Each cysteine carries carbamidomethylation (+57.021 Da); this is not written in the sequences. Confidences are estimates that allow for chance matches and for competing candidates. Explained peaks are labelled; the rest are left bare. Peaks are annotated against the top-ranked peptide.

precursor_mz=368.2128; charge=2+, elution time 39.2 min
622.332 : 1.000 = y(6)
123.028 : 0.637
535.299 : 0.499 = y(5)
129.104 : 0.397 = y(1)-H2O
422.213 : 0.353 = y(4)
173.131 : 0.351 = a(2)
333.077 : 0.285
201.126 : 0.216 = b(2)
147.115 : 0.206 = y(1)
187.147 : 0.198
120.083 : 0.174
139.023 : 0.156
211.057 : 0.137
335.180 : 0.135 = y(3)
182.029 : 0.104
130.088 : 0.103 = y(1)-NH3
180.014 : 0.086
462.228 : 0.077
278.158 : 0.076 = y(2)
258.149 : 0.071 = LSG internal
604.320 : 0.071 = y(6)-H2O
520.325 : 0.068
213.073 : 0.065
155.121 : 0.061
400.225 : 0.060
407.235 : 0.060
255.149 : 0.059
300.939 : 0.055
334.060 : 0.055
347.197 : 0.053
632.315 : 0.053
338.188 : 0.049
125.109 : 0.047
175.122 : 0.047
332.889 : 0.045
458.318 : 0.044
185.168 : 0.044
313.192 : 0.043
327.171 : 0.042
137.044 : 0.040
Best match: LSLSGMK
Certainty: very strong
PTMs: none | Molecular formula: C31H58N8O10S | Intensity explained: 55% | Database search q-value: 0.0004 | Observed mass: 734.411 Da | Order taken from the database: none

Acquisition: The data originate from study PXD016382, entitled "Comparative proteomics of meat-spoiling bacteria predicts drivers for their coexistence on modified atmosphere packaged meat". Conditions of this sample: material: bacterial cells; medium: meat simulation medium; time: exponential growth phase. The digest was prepared with trypsin. The instrument in this experiment was Q Exactive HF-X; ions were fragmented by HCD.